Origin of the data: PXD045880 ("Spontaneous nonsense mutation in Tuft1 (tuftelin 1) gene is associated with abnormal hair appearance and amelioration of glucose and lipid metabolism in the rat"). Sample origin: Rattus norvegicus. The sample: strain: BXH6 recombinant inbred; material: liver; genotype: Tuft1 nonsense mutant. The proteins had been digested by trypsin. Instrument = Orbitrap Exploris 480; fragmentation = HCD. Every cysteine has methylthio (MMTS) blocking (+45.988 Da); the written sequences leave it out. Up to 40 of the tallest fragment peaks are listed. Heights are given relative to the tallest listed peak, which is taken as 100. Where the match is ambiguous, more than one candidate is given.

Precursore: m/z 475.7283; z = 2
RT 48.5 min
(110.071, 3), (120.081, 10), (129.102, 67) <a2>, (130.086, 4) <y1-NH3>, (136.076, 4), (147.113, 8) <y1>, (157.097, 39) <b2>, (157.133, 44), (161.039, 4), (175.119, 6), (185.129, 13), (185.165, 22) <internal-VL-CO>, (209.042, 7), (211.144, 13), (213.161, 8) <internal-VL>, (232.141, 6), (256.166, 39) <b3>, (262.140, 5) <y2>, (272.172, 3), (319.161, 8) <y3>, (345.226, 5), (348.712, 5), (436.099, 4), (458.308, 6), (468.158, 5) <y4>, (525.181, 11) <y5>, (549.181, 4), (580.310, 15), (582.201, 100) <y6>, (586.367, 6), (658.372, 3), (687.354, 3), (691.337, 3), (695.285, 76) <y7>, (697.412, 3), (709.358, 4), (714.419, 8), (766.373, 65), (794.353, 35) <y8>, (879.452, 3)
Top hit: GVVLGGCGDK
ID confidence: 0.99
Calculated mass: 949.4361 Da | Precursor error: +6.2 ppm | Explained intensity: 63% | Backbone bonds with an ion: 8 of 9 | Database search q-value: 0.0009 | Source protein: 4-aminobutyrate aminotransferase, mitochondrial (Abat, P50554) | Protein positions: 461-470 | Species: Rattus norvegicus | Observed mass: 949.442 Da | Order not shown by the fragments: G1-V2